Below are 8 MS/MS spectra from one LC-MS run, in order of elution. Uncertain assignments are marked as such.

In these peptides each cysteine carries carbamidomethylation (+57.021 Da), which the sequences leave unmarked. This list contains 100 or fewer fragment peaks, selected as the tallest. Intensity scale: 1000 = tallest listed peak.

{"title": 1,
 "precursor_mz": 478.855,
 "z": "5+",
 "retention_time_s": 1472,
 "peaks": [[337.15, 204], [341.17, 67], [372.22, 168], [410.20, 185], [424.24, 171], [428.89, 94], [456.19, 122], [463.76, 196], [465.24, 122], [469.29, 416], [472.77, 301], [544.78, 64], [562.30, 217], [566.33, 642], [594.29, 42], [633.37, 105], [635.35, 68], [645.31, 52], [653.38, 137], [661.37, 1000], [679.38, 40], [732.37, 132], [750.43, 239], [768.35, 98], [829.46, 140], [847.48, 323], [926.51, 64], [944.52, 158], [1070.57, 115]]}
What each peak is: 372.22 = y3 +PQK, 469.29 = y4 +P, 566.33 = y5 +P, 653.38 = y6 +S, 750.43 = y7 +P, 847.48 = y8 +P, 424.24 = y8^2, 944.52 = y9 +P, 472.77 = y9^2, 679.38 = b6, 544.78 = b10^2, 635.35 = y6-H2O, 829.46 = y8-H2O, 926.51 = y9-H2O, 463.76 = y9-H2O^2, 337.15 = b3-H2O, 465.24 = b4-H2O, 562.30 = b5-H2O, 661.37 = b6-H2O, 1070.57 = b10-H2O, 594.29 = internal PPSQPS
Possible identities:
* EPQKPVPPSQPSSSPPPSPPPQK | 90%
Calculated mass: 2389.2278 Da
Share of listed intensity explained: 85%
Backbone bonds with an ion: 9 of 22
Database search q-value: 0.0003
Protein: Light-harvesting complex-like protein OHP2, chloroplastic (OHP2, Q9FEC1)
Location: 61-83
Measured neutral mass: 2389.239 Da

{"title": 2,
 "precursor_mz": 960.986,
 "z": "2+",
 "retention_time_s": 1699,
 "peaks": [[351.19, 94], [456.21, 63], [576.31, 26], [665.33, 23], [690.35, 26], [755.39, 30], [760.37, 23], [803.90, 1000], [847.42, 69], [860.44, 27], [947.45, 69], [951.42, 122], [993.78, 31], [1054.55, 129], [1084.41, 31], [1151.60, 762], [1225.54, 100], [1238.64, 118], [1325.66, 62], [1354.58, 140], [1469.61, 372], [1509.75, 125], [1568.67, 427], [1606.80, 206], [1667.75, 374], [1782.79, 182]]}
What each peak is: 860.44 = y8, 1054.55 = y10 +PP, 1151.60 = y11 +P, 576.31 = y11^2, 1238.64 = y12 +S, 1325.66 = y13 +S, 1509.75 = y15 +PS, 755.39 = y15^2, 1606.80 = y16 +P, 803.90 = y16^2, 847.42 = y17^2 +S, 665.33 = b7-H2O, 947.45 = b10-NH3, 456.21 = internal PPSSS
Possible identities:
* NISPPSSSPPPPSAEEVTK | 90%
Calculated mass: 1919.9476 Da
Share of listed intensity explained: 58%
Backbone bonds with an ion: 8 of 18
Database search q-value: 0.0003
Measured neutral mass: 1919.957 Da
Probable second peptide in the scan: HNVVDEYDEQSEVAER (2+, m/z 959.93): 1225.54 = y10, 1354.58 = y11, 1469.61 = y12, 1568.67 = y13, 1667.75 = y14

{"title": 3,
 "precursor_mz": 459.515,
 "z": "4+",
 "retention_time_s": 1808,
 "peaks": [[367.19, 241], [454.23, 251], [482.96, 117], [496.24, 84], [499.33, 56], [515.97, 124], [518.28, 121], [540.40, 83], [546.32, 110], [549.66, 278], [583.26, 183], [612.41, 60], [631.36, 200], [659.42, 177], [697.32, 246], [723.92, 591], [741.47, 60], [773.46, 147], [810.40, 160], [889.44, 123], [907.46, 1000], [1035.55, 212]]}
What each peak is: 496.24 = y4, 697.32 = y6 +NS, 810.40 = y7 +L, 907.46 = y8 +P, 454.23 = y8^2, 1035.55 = y9 +K, 518.28 = y9^2, 631.36 = y11^2 +LL, 723.92 = y13^2 +GK, 773.46 = y14^2 +V, 515.97 = y14^3, 549.66 = y15^3 +T, 889.44 = y8-H2O
Possible identities:
* STTVGKLLKPLNSEYGK | 99%
Calculated mass: 1834.0200 Da
Share of listed intensity explained: 77%
Backbone bonds with an ion: 9 of 16
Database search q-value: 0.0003
Protein: Photosystem II reaction center protein H (psbH, P56780)
Location: 16-32
Measured neutral mass: 1834.031 Da

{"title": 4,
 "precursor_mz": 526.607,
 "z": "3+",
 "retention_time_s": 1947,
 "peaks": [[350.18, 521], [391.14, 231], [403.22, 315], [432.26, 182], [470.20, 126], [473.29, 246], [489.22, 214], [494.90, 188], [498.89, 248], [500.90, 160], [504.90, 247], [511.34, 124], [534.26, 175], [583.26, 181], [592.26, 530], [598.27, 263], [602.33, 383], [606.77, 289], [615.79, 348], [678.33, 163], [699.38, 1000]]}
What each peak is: 473.29 = y4, 602.33 = y5 +E, 699.38 = y6 +P
Possible identities:
* ILYEM[+15.9949]GGVPENIAR | 60%
Measured neutral mass: 1576.799 Da

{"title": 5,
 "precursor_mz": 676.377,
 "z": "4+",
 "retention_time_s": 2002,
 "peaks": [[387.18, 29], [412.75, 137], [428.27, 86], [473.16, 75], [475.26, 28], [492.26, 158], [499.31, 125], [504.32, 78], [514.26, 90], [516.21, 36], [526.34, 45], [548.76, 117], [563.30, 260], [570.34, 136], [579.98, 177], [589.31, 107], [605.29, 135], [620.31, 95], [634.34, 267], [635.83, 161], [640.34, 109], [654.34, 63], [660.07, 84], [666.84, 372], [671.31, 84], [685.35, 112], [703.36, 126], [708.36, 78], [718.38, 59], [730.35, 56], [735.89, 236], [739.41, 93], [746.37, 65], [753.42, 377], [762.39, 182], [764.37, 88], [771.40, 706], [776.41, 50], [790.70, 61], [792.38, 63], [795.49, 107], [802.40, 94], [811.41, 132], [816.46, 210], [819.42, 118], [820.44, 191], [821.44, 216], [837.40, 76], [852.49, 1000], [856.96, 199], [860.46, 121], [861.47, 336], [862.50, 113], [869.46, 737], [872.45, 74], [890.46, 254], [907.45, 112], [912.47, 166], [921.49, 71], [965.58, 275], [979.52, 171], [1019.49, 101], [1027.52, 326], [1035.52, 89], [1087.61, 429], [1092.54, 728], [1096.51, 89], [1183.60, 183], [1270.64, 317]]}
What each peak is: 605.29 = y5, 718.38 = y6 +I, 819.42 = y7 +T, 890.46 = y8 +A, 1027.52 = y9 +H, 514.26 = y9^2, 1183.60 = y11 +GV, 1270.64 = y12 +S, 635.83 = y12^2, 685.35 = y13^2 +V, 735.89 = y14^2 +T, 771.40 = y15^2 +A, 869.46 = y17^2 +PV, 579.98 = y17^3, 654.34 = b6, 753.42 = b7 +V, 852.49 = b8 +V, 965.58 = b9 +I, 802.40 = y7-NH3, 872.45 = y8-H2O, 762.39 = y15-H2O^2, 860.46 = y17-H2O^2, 640.34 = internal PEKADV
Possible identities:
* LPEKADVVIPVATVSGVHATINTNEK | 99%
Calculated mass: 2701.4650 Da
Share of listed intensity explained: 47%
Backbone bonds with an ion: 14 of 25
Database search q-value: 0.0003
Measured neutral mass: 2701.479 Da

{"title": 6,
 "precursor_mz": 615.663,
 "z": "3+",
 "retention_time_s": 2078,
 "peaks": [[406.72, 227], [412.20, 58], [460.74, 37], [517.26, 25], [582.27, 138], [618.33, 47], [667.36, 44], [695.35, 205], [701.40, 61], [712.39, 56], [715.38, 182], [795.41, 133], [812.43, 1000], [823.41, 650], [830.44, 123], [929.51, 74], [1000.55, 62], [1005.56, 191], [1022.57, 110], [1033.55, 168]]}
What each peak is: 618.33 = y6, 715.38 = y7 +P, 812.43 = y8 +P, 406.72 = y8^2, 1022.57 = y10 +PL, 582.27 = b4, 695.35 = b5 +L, 823.41 = b6 +Q, 460.74 = b7^2 +P, 1033.55 = b8 +L, 795.41 = y8-NH3, 667.36 = a5, 1005.56 = a8
Possible identities:
* DRFYLQPLPPTEAAAR | 90%
Calculated mass: 1843.9581 Da
Share of listed intensity explained: 87%
Backbone bonds with an ion: 7 of 15
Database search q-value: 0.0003
Measured neutral mass: 1843.967 Da
Probable second peptide in the scan: DLAVEGNEIIR (2+, m/z 614.83): 701.40 = y6, 830.44 = y7, 929.51 = y8, 1000.55 = y9

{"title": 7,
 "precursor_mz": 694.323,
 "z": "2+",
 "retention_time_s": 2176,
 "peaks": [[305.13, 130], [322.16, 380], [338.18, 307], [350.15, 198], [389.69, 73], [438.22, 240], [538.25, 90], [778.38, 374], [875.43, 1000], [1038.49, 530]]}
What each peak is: 338.18 = y2 +YR, 778.38 = y6, 389.69 = y6^2, 875.43 = y7 +P, 438.22 = y7^2, 1038.49 = y8 +Y, 350.15 = b2 +WY, 322.16 = a2
Possible identities:
* WYYPPEVDYR | 90%
Calculated mass: 1386.6245 Da
Share of listed intensity explained: 93%
Backbone bonds with an ion: 4 of 9
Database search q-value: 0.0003
Protein: NAD(P)H-quinone oxidoreductase subunit N, chloroplastic (ndhN, Q9LVM2)
Location: 134-143
Measured neutral mass: 1386.631 Da

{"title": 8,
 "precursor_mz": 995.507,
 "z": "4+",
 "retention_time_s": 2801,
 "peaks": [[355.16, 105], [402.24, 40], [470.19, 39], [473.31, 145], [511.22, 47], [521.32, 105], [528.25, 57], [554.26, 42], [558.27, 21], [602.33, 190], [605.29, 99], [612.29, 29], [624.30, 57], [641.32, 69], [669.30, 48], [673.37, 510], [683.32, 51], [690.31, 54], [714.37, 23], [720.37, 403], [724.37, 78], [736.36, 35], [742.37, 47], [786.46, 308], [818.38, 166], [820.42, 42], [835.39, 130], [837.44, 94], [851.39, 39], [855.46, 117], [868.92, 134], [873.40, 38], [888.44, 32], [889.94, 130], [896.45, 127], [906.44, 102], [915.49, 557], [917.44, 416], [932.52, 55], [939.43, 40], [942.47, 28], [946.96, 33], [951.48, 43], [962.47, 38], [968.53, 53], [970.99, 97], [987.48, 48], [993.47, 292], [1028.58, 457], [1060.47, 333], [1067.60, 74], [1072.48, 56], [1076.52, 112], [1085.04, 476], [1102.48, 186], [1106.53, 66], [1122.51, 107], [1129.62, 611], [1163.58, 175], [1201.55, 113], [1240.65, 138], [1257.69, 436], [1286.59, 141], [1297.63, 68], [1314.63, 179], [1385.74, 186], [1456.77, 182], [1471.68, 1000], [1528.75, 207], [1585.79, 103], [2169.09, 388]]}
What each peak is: 402.24 = y3 +NLR, 602.33 = y5 +EA, 673.37 = y6 +A, 786.46 = y7 +I, 915.49 = y8 +E, 1028.58 = y9 +L, 1129.62 = y10 +T, 1257.69 = y11 +Q, 1385.74 = y12 +Q, 1456.77 = y13 +A, 528.25 = b5, 641.32 = b6 +I, 742.37 = b7 +T, 855.46 = b8 +I, 968.53 = b9 +L, 1067.60 = b10 +V, 970.99 = b18^2, 2169.09 = b20 +ID, 1085.04 = b20^2, 1297.63 = b24^2, 1240.65 = y11-NH3, 720.37 = y13-NH3^2, 511.22 = b5-NH3, 624.30 = b6-NH3, 724.37 = b7-H2O, 837.44 = b8-H2O, 962.47 = b18-NH3^2, 1076.52 = b20-NH3^2, 355.16 = internal PQE, 554.26 = internal PQEAQ
Possible identities:
* IGNNEITILVNDAEKNSDIDPQEAQQTLEIAEANLR | 99%
Calculated mass: 3977.9818 Da
Share of listed intensity explained: 54%
Backbone bonds with an ion: 18 of 35
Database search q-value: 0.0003
Protein: ATP synthase epsilon chain, chloroplastic (atpE, P09468)
Location: 69-104
Measured neutral mass: 3977.999 Da

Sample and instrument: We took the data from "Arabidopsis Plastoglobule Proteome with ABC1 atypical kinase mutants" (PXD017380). Biological source: Arabidopsis thaliana. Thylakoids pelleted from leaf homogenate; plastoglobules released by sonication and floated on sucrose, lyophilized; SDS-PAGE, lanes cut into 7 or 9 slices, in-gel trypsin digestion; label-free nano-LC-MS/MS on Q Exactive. Sample details: strain: Col-0; time: 2.5 weeks growth; medium: soil, 16 hour photoperiod. Proteins were subjected to digestion with trypsin. Acquisition instrument: Q Exactive.